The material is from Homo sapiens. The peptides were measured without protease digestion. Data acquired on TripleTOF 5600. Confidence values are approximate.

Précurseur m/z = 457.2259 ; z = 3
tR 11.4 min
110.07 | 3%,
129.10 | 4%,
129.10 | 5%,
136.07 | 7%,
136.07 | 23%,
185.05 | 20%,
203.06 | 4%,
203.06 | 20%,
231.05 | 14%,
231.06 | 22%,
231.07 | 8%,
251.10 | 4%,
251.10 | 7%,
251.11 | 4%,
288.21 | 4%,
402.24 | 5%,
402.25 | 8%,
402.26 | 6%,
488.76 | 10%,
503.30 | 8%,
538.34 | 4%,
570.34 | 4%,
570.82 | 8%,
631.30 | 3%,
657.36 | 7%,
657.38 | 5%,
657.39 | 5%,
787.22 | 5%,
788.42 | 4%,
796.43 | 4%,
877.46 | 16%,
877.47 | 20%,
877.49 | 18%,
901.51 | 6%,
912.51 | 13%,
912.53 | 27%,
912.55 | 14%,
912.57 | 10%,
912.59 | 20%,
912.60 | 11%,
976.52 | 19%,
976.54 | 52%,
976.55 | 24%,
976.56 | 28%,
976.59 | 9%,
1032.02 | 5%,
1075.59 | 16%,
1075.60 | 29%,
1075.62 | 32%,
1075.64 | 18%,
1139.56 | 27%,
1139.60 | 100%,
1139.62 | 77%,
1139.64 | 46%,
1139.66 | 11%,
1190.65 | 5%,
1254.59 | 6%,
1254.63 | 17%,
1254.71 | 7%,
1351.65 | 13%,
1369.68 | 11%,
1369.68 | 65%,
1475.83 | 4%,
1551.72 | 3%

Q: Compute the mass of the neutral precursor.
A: 1368.656 Da, which is the difference m/z − 1.00728 multiplied by 3.

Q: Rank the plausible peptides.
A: DDYVRAM[Oxidation]TNLR, probability 0.99

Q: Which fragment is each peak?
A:
- 136.07: imm. Y
- 203.06: a2
- 231.06: b2
- 288.21: y2
- 402.25: y3
- 503.30: y4
- 631.30: b5-18
- 657.36: y6-64
- 877.47: y7
- 912.55: y8-64
- 976.54: y8
- 1075.60: y9-64
- 1139.60: y9
- 1254.63: y10
- 1369.68: p

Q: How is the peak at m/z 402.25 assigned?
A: m/z: 402.25 | Ion: y3 | Description: the last 3 residues (NLR), charge 1+

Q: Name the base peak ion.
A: At m/z 1139.60 the ion is y9, which denotes the last 9 residues (YVRAMTNLR), charge 1+.

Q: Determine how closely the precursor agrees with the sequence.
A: Theoretical m/z 457.2225; mass error +7.5 ppm.

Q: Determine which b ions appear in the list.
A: b2.